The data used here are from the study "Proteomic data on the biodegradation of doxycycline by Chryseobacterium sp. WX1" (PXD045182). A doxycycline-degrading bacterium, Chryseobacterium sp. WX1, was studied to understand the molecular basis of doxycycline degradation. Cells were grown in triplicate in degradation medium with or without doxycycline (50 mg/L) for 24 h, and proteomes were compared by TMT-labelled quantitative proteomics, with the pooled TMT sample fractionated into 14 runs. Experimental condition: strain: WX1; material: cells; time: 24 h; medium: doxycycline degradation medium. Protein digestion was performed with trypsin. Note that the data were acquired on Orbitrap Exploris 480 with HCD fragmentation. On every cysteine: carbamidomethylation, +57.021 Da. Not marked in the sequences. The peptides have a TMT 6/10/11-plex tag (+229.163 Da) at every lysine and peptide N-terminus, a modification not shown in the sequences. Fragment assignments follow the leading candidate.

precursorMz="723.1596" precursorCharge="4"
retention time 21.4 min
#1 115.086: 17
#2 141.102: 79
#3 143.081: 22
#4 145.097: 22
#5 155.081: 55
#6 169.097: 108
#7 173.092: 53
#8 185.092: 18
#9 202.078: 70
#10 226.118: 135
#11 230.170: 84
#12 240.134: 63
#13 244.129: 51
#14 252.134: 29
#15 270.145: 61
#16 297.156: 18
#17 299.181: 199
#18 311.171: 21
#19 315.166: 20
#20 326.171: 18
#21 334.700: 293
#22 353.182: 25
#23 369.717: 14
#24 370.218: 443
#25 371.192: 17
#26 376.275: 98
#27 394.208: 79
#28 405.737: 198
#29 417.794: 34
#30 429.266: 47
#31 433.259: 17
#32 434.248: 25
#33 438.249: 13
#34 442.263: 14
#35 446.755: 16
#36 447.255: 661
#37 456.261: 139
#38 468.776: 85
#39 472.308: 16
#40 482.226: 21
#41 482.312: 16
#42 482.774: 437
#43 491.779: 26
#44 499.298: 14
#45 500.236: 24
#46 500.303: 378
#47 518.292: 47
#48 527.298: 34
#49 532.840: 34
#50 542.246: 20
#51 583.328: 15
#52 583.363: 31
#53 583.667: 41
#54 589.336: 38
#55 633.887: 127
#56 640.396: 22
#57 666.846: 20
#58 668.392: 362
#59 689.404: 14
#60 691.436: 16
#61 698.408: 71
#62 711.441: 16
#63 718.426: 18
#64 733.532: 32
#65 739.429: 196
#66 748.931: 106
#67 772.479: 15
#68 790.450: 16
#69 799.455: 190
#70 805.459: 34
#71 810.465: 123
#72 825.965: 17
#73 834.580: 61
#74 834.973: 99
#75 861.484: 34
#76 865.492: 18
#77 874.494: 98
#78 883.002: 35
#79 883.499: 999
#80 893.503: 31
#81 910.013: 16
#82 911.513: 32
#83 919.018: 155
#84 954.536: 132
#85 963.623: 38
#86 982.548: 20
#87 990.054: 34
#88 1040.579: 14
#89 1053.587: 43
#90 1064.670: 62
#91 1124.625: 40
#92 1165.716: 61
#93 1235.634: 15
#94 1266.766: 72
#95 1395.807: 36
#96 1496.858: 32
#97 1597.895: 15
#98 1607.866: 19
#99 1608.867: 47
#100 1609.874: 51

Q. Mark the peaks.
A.
376.28 → y1
733.53 → y2
834.58 → y3
417.79 → y3^2+
963.62 → y4
482.31 → y4^2+
1064.67 → y5
532.84 → y5^2+
1165.72 → y6
583.36 → y6^2+
1266.77 → y7
633.89 → y7^2+
1395.81 → y8
698.41 → y8^2+
1496.86 → y9
748.93 → y9^2+
1597.90 → y10
799.46 → y10^2+
834.97 → y11^2+
883.50 → y12^2+
589.34 → y12^3+
919.02 → y13^2+
954.54 → y14^2+
990.05 → y15^2+
1040.58 → y16^2+
429.27 → b3
500.30 → b4
668.39 → b6
739.43 → b7
810.47 → b8
911.51 → b9
982.55 → b10
1053.59 → b11
1124.63 → b12
689.40 → y8-H2O^2+
790.45 → y10-H2O^2+
825.97 → y11-H2O^2+
874.49 → y12-H2O^2+
910.01 → y13-H2O^2+
893.50 → b9-H2O
472.31 → a4
640.40 → a6
115.09 → internal-AA-CO
141.10 → internal-AP-CO
143.08 → internal-AA
145.10 → internal-AT-CO
155.08 → internal-AT-H2O
169.10 → internal-AP
173.09 → internal-AT
226.12 → internal-AAT-H2O
240.13 → internal-AAP
244.13 → internal-AAT
252.13 → internal-PAT-H2O
270.15 → internal-PAT
311.17 → internal-AAAP
315.17 → internal-AAAT
371.19 → internal-PATT
500.24 → internal-PATTE
230.17 → cleaved tag

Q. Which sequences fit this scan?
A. GAAAPAAATAAAPATTETTTETKK (secure)

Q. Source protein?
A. Cytochrome c (EU348_18240, A0A411DRL5, Chryseobacterium indologenes), residues 206 to 229.

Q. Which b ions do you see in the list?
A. b3, b4, b6, b7, b8, b9, b10, b11 and b12.

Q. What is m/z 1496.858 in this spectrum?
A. Peak m/z 1496.858 -> y9: the last 9 residues (TETTTETKK), charge 1+.

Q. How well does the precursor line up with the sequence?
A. Theoretical m/z = 723.1589, thus error = +1.0 ppm.